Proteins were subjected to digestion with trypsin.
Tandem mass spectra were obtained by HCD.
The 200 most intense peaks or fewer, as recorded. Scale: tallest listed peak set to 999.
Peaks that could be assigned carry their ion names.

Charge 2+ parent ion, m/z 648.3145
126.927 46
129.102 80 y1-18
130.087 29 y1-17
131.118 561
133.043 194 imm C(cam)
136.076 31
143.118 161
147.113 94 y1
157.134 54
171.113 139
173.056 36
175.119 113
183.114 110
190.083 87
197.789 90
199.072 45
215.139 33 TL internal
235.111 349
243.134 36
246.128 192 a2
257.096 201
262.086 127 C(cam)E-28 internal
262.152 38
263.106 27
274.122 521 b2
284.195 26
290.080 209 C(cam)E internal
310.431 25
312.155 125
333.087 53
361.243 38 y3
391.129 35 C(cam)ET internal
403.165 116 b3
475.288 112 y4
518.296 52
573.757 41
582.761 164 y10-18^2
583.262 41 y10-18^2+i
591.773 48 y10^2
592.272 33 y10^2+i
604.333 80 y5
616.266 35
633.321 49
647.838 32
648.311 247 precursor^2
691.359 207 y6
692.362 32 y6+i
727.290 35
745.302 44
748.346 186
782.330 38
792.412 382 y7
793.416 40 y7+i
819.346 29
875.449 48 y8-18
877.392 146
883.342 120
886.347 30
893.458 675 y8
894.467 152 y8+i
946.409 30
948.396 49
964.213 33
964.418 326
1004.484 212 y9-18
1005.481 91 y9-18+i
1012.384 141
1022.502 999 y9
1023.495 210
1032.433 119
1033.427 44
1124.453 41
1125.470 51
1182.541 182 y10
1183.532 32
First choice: LC(cam)ETTSENTLK
Confidence: 99%
Chemical formula: C52H90N14O22S; Intensity explained: 56%; Bonds covered: 9 of 10; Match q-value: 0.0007; Order not shown by the fragments: T9-L10
Probably co-isolated: DGC(cam)SEDDTLER [z=2] - b2 = 173.056, y1 = 175.119, b3 = 333.087, y4 = 518.296, y5 = 633.321, y6 = 748.346, y7 = 877.392, y8 = 964.418, y9 = 1124.453